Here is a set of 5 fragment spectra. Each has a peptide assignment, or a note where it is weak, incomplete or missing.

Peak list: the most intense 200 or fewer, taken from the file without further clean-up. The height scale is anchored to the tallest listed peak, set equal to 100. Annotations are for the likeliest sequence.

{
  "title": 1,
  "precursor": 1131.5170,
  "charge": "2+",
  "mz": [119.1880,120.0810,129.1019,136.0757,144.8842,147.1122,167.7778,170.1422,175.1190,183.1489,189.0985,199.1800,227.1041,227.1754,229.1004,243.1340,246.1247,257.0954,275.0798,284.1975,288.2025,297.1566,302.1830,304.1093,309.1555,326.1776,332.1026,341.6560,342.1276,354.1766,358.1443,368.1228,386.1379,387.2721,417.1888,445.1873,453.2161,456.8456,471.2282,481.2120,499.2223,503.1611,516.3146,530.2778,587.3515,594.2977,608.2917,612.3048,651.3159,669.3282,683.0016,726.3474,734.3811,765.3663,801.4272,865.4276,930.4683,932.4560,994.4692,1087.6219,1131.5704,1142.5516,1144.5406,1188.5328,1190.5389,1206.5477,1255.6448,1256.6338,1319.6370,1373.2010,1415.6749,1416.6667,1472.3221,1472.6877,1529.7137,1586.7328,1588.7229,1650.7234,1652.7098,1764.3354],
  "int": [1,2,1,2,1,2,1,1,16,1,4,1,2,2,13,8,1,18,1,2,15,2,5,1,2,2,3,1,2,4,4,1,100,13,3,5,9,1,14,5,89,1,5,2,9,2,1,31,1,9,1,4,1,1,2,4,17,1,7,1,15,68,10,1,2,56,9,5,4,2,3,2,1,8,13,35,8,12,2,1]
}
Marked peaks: 175.1190 -> y1 +R; 288.2025 -> y2 +L; 387.2721 -> y3 +V; 516.3146 -> y4 +E; 587.3515 -> y5 +A; 734.3811 -> y6 +M(ox); 865.4276 -> y7 +M; 994.4692 -> y8 +E; 1206.5477 -> y10 +PD; 1319.6370 -> y11 +L; 1650.7234 -> y15; 257.0954 -> b2 +C(pyrocam)I; 386.1379 -> b3 +E; 499.2223 -> b4 +L; 612.3048 -> b5 +L; 669.3282 -> b6 +G; 726.3474 -> b7 +G; 801.4272 -> y7-CH4SO; 930.4683 -> y8-CH4SO; 1142.5516 -> y10-CH4SO; 1188.5328 -> y10-H2O; 1472.6877 -> y13-CH4SO; 1529.7137 -> y14-CH4SO; 1586.7328 -> y15-CH4SO; 481.2120 -> b4-H2O; 594.2977 -> b5-H2O; 651.3159 -> b6-H2O; 765.3663 -> b8-H2O; 229.1004 -> a2; 358.1443 -> a3; 471.2282 -> a4; 199.1800 -> int. LL-CO; 227.1754 -> int. LL; 243.1340 -> int. IE; 275.0798 -> int. GGC(cam); 284.1975 -> int. LLG; 332.1026 -> int. GGGC(cam); 342.1276 -> int. PDE
Putative peptide: C(pyrocam)IELLGGGC(cam)LPDEMM(ox)AEVLR - more likely than not, 65%; else C(pyrocam)IELLGGGC(cam)LPDEM(ox)MAEVLR - less likely, 5%

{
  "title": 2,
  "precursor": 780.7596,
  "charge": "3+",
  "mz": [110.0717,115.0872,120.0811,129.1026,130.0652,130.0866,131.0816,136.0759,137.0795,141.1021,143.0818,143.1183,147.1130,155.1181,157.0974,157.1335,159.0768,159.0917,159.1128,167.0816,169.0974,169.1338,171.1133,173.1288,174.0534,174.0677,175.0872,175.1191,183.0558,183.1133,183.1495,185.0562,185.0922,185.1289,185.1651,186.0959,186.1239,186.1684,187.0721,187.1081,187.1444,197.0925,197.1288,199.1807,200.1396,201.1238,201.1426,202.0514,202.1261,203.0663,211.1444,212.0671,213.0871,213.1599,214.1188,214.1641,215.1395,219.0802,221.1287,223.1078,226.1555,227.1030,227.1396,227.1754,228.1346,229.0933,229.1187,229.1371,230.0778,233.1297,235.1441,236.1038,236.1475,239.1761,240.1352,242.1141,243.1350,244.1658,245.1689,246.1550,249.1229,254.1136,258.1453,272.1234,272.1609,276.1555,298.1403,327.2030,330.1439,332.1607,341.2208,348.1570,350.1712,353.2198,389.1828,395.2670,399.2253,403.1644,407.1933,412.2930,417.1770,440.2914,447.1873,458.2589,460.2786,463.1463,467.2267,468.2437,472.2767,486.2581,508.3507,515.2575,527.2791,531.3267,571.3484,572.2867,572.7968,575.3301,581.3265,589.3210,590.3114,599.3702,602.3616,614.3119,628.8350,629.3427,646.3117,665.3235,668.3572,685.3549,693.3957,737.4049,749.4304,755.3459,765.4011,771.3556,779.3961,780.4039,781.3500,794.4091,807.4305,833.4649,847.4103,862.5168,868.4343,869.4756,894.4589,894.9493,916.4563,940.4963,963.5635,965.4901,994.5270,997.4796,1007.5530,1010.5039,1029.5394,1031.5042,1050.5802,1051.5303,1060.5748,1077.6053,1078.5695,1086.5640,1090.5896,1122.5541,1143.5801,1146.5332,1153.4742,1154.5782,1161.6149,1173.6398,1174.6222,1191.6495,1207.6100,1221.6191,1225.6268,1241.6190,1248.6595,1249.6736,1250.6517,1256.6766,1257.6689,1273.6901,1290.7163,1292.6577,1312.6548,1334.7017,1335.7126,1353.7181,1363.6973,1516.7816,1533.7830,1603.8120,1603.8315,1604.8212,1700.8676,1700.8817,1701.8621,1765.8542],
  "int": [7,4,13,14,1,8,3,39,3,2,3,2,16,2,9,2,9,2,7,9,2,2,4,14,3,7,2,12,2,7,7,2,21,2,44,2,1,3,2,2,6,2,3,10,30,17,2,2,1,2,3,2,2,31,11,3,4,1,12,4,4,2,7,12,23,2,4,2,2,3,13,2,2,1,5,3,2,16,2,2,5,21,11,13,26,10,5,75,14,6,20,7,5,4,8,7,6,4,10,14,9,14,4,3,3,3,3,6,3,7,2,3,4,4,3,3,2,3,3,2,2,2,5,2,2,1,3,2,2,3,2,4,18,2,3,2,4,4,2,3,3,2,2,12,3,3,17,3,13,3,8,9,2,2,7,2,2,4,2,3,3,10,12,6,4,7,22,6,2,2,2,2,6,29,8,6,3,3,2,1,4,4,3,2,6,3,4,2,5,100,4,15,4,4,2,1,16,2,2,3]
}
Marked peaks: 147.1130 -> y1 +K; 276.1555 -> y2 +E; 460.2786 -> y4 +AI; 589.3210 -> y5 +E; 916.4563 -> y7 +HW(kyn); 1029.5394 -> y8 +L; 1086.5640 -> y9 +G; 1143.5801 -> y10 +G; 1256.6766 -> y11 +L; 628.8350 -> y11++; 1353.7181 -> y12 +P; 1516.7816 -> y13 +Y; 1603.8120 -> y14 +S; 1700.8676 -> y15 +P; 894.4589 -> y16++ +S; 213.1599 -> b2 +LV; 327.2030 -> b3 +N; 440.2914 -> b4 +L; 129.1026 -> y1-H2O; 130.0866 -> y1-NH3; 258.1453 -> y2-H2O; 1335.7126 -> y12-H2O; 668.3572 -> y12-H2O++; 185.1651 -> a2; 412.2930 -> a4; 228.1346 -> int. LGG; 254.1136 -> int. SPS-H2O; 272.1234 -> int. SPS; 330.1439 -> int. PSY-H2O; 341.2208 -> int. NLI; 348.1570 -> int. PSY; 575.3301 -> int. PLGGLH; 110.0717 -> imm H; 136.0759 -> imm Y; 159.0917 -> imm W; 137.0795 -> imm Y M+1; 186.1684 -> a2 M+1; 214.1641 -> b2 M+1; 229.1371 -> int. LGG M+1; 629.3427 -> y11++ M+1; 1257.6689 -> y11 M+1; 1604.8212 -> y14 M+1; 1701.8621 -> y15 M+1
Putative peptide: LVNLISPSYPLGGLHW(kyn)EAIEK - highly likely, 85%

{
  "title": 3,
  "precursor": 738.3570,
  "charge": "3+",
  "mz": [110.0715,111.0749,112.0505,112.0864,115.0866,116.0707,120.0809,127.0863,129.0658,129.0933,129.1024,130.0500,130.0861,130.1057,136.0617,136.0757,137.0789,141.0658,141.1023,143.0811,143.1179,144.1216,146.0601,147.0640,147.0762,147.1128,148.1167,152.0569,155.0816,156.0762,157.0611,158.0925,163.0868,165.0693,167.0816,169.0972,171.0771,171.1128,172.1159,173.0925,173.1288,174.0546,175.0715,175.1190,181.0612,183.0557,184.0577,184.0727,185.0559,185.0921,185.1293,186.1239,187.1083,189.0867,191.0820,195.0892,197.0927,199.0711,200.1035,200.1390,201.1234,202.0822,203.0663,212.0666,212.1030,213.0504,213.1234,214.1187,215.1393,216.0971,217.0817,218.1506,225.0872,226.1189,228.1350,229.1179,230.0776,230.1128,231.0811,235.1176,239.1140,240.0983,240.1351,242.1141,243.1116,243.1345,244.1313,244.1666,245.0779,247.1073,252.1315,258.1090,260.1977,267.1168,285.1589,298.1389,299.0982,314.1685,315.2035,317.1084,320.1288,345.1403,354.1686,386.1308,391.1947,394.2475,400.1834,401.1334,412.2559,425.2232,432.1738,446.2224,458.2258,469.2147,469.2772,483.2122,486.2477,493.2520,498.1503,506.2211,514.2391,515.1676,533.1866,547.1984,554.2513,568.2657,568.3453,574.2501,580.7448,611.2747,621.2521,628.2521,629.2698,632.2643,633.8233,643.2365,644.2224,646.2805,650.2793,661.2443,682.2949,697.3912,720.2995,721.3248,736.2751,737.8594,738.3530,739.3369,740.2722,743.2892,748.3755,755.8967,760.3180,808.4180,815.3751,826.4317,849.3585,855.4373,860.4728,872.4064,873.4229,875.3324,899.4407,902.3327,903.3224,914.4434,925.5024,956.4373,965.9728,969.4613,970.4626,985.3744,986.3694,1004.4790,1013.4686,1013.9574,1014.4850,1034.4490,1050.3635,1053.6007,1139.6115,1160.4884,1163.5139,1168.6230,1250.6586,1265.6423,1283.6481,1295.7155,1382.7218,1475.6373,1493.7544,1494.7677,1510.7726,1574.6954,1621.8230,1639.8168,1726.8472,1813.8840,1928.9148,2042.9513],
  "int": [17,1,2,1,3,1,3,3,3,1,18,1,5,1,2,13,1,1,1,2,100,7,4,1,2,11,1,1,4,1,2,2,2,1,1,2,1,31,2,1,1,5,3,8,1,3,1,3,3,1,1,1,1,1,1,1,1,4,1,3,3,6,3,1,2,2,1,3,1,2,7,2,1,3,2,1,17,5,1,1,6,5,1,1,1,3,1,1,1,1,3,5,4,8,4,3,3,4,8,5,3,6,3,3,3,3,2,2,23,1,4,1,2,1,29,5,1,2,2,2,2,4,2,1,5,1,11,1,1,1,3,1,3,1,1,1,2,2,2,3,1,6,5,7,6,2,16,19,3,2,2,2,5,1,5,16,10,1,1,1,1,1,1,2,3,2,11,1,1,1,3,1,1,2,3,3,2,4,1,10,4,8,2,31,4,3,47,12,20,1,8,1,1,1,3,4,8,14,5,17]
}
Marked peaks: 147.1128 -> y1 +K; 218.1506 -> y2 +A; 315.2035 -> y3 +P; 412.2559 -> y4 +P; 469.2772 -> y5 +G; 568.3453 -> y6 +V; 697.3912 -> y7 +E; 826.4317 -> y8 +E; 925.5024 -> y9 +V; 1053.6007 -> y10 +K; 1168.6230 -> y11 +D; 1283.6481 -> y12 +N(deam); 1382.7218 -> y13 +V; 1510.7726 -> y14 +Q; 755.8967 -> y14++; 1639.8168 -> y15 +E; 1726.8472 -> y16 +S; 1813.8840 -> y17 +S; 1928.9148 -> y18 +D; 2042.9513 -> y19 +N; 171.1128 -> b2 +AV; 285.1589 -> b3 +N; 400.1834 -> b4 +D; 574.2501 -> b6 +SS; 129.1024 -> y1-H2O; 130.0861 -> y1-NH3; 200.1390 -> y2-H2O; 201.1234 -> y2-NH3; 394.2475 -> y4-H2O; 808.4180 -> y8-H2O; 1265.6423 -> y12-H2O; 633.8233 -> y12-NH3++; 1493.7544 -> y14-NH3; 1621.8230 -> y15-H2O; 956.4373 -> y18-NH3++; 1013.4686 -> y19-NH3++; 143.1179 -> a2; 127.0863 -> int. GP-CO; 141.1023 -> int. PA-CO; 147.0762 -> int. SS-CO; 155.0816 -> int. GP; 157.0611 -> int. SS-H2O; 169.0972 -> int. PA; 175.0715 -> int. SS; 185.0559 -> int. DS-H2O; 186.1239 -> int. VN-CO; 189.0867 -> int. SE-CO; 199.0711 -> int. SE-H2O; 202.0822 -> int. ND-CO; 203.0663 -> int. DS; 214.1187 -> int. VN; 217.0817 -> int. SE; 228.1350 -> int. QV; 229.1179 -> int. VE; 230.0776 -> int. ND; 230.1128 -> int. EQ-CO; 240.0983 -> int. EQ-H2O; 244.1313 -> int. DK; 258.1090 -> int. EQ; 299.0982 -> int. NDS-H2O; 317.1084 -> int. NDS; 345.1403 -> int. SEQ; 432.1738 -> int. SSEQ; 458.2258 -> int. VN(deam)DK; 130.1057 -> y1-H2O M+1; 144.1216 -> a2 M+1; 148.1167 -> y1 M+1; 172.1159 -> b2 M+1; 231.0811 -> int. ND M+1; 1494.7677 -> y14-NH3 M+1
Putative peptide: AVNDSSEQVN(deam)DKVEEVGPPAK - almost certain, 99%

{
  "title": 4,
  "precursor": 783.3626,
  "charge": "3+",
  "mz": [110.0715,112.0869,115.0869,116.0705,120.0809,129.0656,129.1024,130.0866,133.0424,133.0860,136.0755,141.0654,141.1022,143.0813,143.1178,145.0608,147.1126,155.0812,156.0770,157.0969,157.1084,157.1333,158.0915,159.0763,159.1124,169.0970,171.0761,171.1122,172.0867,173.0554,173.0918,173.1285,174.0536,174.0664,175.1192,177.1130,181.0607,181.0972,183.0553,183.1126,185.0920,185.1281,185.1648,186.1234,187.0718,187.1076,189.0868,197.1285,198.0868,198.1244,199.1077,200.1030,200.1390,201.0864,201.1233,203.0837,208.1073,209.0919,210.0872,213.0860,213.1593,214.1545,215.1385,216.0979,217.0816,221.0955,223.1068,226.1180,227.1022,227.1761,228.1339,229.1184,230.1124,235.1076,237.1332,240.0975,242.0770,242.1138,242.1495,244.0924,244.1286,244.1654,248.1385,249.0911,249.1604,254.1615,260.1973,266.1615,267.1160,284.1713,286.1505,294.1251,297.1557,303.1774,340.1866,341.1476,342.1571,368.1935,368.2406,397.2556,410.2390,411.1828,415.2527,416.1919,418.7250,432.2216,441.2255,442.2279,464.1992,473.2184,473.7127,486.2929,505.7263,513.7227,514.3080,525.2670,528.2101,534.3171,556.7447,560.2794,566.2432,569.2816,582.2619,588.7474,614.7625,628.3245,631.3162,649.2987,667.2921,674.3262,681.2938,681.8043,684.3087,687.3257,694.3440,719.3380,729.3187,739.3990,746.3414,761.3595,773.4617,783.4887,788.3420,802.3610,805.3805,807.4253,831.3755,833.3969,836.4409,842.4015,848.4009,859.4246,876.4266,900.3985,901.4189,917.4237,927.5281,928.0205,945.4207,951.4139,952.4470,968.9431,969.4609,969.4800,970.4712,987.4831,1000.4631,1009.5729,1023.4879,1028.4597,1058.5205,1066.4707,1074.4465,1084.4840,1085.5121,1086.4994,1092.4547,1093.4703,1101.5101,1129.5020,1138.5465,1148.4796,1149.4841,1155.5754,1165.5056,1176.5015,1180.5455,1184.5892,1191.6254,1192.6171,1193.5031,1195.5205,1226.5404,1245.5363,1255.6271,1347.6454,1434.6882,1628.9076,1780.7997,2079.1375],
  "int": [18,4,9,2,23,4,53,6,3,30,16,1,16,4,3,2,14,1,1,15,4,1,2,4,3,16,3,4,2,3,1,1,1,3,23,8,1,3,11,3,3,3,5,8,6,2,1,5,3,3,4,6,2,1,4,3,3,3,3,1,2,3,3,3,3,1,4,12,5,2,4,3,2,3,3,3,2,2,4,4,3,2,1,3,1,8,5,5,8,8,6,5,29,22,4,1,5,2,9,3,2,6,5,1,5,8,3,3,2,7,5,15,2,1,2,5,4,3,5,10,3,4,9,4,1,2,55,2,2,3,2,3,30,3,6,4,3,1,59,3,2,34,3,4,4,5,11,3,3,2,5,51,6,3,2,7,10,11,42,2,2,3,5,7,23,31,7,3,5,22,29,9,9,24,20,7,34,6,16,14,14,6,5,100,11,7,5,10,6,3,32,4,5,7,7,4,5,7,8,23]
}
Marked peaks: 175.1192 -> y1 +R; 303.1774 -> y2 +Q; 432.2216 -> y3 +E; 560.2794 -> y4 +Q; 631.3162 -> y5 +A; 746.3414 -> y6 +D; 859.4246 -> y7 +L; 987.4831 -> y8 +Q; 1058.5205 -> y9 +A; 1155.5754 -> y10 +P; 254.1615 -> b2 +RP; 569.2816 -> b4 +PW(diox); 684.3087 -> b5 +D; 831.3755 -> b6 +F; 416.1919 -> b6++; 945.4207 -> b7 +N; 473.2184 -> b7++; 1092.4547 -> b8 +M(ox); 1193.5031 -> b9 +T; 681.2938 -> b11++ +PA; 157.1084 -> y1-H2O; 158.0915 -> y1-NH3; 286.1505 -> y2-NH3; 729.3187 -> y6-NH3; 842.4015 -> y7-NH3; 969.4800 -> y8-H2O; 1138.5465 -> y10-NH3; 237.1332 -> b2-NH3; 1028.4597 -> b8-CH4SO; 1074.4465 -> b8-H2O; 1129.5020 -> b9-CH4SO; 588.7474 -> b9-NH3++; 917.4237 -> a7; 1165.5056 -> a9; 141.1022 -> int. PA-CO; 159.0763 -> int. DA-CO; 169.0970 -> int. PA; 171.1122 -> int. TP-CO; 181.0972 -> int. TP-H2O; 187.0718 -> int. DA; 199.1077 -> int. TP; 200.1030 -> int. AQ; 201.1233 -> int. LD-CO; 214.1545 -> int. QL-CO; 221.0955 -> int. M(ox)T-CO; 229.1184 -> int. LD; 242.1495 -> int. QL; 249.0911 -> int. M(ox)T; 297.1557 -> int. PAQ; 410.2390 -> int. PAQL; 525.2670 -> int. PAQLD; 528.2101 -> int. PPW(diox)D; 112.0869 -> imm R-NH3; 120.0809 -> imm F
Putative peptide: RPPW(diox)DFNM(ox)TPAQLDAQEQR - highly likely, 85%

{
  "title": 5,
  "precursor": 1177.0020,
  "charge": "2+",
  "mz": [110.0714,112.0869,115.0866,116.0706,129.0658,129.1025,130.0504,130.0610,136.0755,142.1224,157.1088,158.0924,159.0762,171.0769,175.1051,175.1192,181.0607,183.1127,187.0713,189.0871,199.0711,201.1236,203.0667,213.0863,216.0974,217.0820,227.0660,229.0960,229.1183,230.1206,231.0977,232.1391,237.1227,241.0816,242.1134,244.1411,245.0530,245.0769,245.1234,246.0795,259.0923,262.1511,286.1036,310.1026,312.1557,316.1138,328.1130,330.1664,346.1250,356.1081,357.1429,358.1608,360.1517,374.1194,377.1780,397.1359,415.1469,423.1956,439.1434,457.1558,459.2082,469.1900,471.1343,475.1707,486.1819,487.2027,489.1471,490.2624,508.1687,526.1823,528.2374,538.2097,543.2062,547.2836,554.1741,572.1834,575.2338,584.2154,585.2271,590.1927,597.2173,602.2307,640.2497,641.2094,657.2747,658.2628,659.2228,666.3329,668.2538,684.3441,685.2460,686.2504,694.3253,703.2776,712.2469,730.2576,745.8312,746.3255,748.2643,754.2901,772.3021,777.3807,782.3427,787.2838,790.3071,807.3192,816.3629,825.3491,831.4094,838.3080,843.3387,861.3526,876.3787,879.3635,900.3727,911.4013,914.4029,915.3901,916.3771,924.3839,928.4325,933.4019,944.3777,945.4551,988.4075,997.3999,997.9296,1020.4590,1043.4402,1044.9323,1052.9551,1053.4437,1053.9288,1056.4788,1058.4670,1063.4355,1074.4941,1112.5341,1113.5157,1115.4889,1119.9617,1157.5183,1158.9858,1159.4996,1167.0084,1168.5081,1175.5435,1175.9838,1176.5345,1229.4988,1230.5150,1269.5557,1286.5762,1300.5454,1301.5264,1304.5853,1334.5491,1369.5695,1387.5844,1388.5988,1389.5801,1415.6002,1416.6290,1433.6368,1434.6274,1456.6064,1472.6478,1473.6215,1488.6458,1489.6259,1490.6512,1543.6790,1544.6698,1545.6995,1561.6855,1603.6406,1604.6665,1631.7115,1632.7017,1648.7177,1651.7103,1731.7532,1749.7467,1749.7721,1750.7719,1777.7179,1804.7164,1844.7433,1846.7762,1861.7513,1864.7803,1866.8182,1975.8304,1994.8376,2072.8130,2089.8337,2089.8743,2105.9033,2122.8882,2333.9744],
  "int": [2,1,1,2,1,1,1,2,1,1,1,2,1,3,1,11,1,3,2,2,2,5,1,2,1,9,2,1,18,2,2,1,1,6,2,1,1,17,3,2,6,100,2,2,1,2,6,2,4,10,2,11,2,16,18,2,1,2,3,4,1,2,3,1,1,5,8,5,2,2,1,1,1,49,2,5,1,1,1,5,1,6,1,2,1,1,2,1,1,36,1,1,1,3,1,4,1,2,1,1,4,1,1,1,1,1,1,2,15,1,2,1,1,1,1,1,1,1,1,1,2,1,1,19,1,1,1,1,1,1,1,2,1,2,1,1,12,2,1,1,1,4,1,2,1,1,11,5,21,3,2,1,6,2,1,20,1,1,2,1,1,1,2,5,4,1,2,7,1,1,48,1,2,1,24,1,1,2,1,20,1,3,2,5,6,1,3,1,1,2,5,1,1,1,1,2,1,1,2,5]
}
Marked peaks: 175.1192 -> y1 +R; 262.1511 -> y2 +S; 377.1780 -> y3 +D; 490.2624 -> y4 +I; 547.2836 -> y5 +G; 684.3441 -> y6 +H; 831.4094 -> y7 +F; 945.4551 -> y8 +N; 1074.4941 -> y9 +E; 1304.5853 -> y11 +ET; 1433.6368 -> y12 +E; 1490.6512 -> y13 +G; 745.8312 -> y13++; 1561.6855 -> y14 +A; 1648.7177 -> y15 +S; 1749.7721 -> y16 +T; 1864.7803 -> y17 +D; 2122.8882 -> y19 +EE; 229.1183 -> b2 +ID; 358.1608 -> b3 +E; 487.2027 -> b4 +E; 602.2307 -> b5 +D; 703.2776 -> b6 +T; 790.3071 -> b7 +S; 861.3526 -> b8 +A; 1804.7164 -> b16; 1861.7513 -> b17 +G; 2089.8337 -> b19 +ID; 157.1088 -> y1-H2O; 158.0924 -> y1-NH3; 244.1411 -> y2-H2O; 245.1234 -> y2-NH3; 360.1517 -> y3-NH3; 666.3329 -> y6-H2O; 928.4325 -> y8-NH3; 1056.4788 -> y9-H2O; 1286.5762 -> y11-H2O; 1472.6478 -> y13-H2O; 1473.6215 -> y13-NH3; 1543.6790 -> y14-H2O; 1544.6698 -> y14-NH3; 1731.7532 -> y16-H2O; 1846.7762 -> y17-H2O; 924.3839 -> y17-NH3++; 1975.8304 -> y18-H2O; 469.1900 -> b4-H2O; 584.2154 -> b5-H2O; 772.3021 -> b7-H2O; 843.3387 -> b8-H2O; 2072.8130 -> b19-NH3; 201.1236 -> a2; 330.1664 -> a3; 459.2082 -> a4; 129.0658 -> int. AG; 159.0762 -> int. SA; 171.0769 -> int. TS-H2O; 187.0713 -> int. GE; 189.0871 -> int. TS; 199.0711 -> int. DT-H2O; 203.0667 -> int. DS; 213.0863 -> int. ET-H2O; 216.0974 -> int. SAG; 217.0820 -> int. DT; 227.0660 -> int. DE-H2O; 231.0977 -> int. ET; 241.0816 -> int. EE-H2O; 245.0769 -> int. DE; 259.0923 -> int. EE; 316.1138 -> int. GEE; 328.1130 -> int. EDT-H2O; 346.1250 -> int. EDT; 356.1081 -> int. DEE-H2O; 374.1194 -> int. DEE; 423.1956 -> int. HGID; 475.1707 -> int. EEDT; 489.1471 -> int. DEED; 110.0714 -> imm H; 112.0869 -> imm R-NH3; 230.1206 -> b2 M+1; 246.0795 -> int. DE M+1; 1750.7719 -> y16 M+1
Putative peptide: IDEEDTSAGEETENFHGIDSR as its M+2 isotope - almost certain, 99%

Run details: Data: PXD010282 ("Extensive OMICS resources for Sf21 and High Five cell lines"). The study covers Spodoptera frugiperda and Trichoplusia ni. For digestion, trypsin was used. Multiply charged fragments may be listed at their singly charged m/z, since the data were charge-deconvoluted.